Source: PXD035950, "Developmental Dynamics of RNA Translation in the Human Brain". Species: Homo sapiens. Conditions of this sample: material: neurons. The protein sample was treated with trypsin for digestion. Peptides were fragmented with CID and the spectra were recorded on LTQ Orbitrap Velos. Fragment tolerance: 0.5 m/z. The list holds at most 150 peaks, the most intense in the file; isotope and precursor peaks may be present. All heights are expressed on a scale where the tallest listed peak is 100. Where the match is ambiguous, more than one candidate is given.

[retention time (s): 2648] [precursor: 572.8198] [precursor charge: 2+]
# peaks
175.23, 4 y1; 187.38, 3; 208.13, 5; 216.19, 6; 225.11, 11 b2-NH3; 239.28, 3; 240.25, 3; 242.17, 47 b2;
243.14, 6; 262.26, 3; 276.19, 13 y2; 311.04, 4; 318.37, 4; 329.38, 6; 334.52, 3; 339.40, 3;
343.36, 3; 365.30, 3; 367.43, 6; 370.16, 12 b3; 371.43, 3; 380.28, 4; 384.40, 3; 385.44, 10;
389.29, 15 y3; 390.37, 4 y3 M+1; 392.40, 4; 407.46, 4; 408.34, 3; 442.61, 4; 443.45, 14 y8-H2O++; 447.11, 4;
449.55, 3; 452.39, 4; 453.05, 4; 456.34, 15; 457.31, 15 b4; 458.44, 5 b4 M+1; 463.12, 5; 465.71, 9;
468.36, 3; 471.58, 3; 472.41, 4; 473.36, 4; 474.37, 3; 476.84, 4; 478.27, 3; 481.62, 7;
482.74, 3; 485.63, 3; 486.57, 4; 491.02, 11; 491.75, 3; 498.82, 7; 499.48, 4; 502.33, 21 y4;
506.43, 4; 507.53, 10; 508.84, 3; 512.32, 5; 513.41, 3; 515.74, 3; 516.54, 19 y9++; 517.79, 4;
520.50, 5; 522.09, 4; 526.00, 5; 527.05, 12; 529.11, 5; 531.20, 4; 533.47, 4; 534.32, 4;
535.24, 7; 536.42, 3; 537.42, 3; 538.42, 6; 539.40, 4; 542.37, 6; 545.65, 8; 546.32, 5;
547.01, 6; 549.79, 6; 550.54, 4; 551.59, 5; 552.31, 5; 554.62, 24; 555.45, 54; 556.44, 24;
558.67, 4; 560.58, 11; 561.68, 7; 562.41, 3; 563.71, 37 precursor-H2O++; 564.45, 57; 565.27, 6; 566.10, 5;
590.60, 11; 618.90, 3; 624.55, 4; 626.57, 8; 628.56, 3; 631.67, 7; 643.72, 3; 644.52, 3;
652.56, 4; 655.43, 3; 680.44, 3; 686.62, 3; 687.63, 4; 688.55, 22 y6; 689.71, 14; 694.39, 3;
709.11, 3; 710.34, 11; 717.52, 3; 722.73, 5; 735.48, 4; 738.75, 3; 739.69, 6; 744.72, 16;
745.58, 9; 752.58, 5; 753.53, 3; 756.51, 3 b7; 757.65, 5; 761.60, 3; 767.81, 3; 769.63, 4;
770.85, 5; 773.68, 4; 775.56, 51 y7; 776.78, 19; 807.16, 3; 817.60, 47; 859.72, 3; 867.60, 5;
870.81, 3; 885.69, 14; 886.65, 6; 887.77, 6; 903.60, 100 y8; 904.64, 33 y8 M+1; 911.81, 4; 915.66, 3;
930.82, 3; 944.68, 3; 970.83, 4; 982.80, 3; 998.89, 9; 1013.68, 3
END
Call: LQQSGELLTR
Est. probability: 0.99
Chemical formula: C48H85N15O17; Calculated mass: 1143.6248 Da; Precursor mass error: +0.2 ppm; Cleavages seen: 8 of 9; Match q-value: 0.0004; Species: Homo sapiens; Termini: one end was not made by the enzyme; Order not fixed by the main ion series: G5-E6